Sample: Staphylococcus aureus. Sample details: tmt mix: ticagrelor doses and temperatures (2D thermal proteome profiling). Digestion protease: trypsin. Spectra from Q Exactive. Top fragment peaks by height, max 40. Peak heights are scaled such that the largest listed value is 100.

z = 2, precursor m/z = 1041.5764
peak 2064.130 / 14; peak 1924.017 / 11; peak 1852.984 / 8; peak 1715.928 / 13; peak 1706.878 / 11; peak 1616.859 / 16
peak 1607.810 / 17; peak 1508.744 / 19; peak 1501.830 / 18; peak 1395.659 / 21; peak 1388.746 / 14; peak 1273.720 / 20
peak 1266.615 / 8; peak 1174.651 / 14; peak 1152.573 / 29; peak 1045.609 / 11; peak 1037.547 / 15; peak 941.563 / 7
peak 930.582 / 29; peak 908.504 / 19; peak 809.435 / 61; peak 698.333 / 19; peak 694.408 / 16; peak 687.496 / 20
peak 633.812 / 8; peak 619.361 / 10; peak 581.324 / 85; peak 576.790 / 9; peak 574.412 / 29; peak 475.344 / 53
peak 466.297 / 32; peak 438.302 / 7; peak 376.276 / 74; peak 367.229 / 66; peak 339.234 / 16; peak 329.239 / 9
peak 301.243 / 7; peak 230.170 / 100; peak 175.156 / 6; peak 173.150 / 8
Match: [+229.1629]-HVDIDVEDNELVVK[+229.1629] [0.99]
Modified residues: a TMT 6/10/11-plex tag on the N-terminus and a TMT 6/10/11-plex tag on K14 | Formula: C86[13C]8H154N20[15N]2O30 | Explained intensity: 92% | Backbone bonds with an ion: 13 of 13 | From protein: ATP-dependent Clp protease ATP-binding subunit ClpL (clpL, Q99R88) | Position in protein: 686-699 | Organism: Staphylococcus aureus | Residues whose order the peaks leave open: none
Annotated peaks:
peak 2064.130 / 14 ?; peak 1924.017 / 11 ?; peak 1852.984 / 8 ?; peak 1715.928 / 13 y(13); peak 1706.878 / 11 b(13); peak 1616.859 / 16 y(12)
peak 1607.810 / 17 b(12); peak 1508.744 / 19 b(11); peak 1501.830 / 18 y(11); peak 1395.659 / 21 b(10); peak 1388.746 / 14 y(10); peak 1273.720 / 20 y(9)
peak 1266.615 / 8 b(9); peak 1174.651 / 14 y(8); peak 1152.573 / 29 b(8); peak 1045.609 / 11 y(7); peak 1037.547 / 15 b(7); peak 941.563 / 7 ?
peak 930.582 / 29 y(6); peak 908.504 / 19 b(6); peak 809.435 / 61 b(5); peak 698.333 / 19 b(10) 2+; peak 694.408 / 16 b(4); peak 687.496 / 20 y(4)
peak 633.812 / 8 b(9) 2+; peak 619.361 / 10 ?; peak 581.324 / 85 b(3); peak 576.790 / 9 b(8) 2+; peak 574.412 / 29 y(3); peak 475.344 / 53 y(2)
peak 466.297 / 32 b(2); peak 438.302 / 7 a(2); peak 376.276 / 74 y(1); peak 367.229 / 66 b(1); peak 339.234 / 16 a(1); peak 329.239 / 9 ?
peak 301.243 / 7 ?; peak 230.170 / 100 intact tag; peak 175.156 / 6 ?; peak 173.150 / 8 ?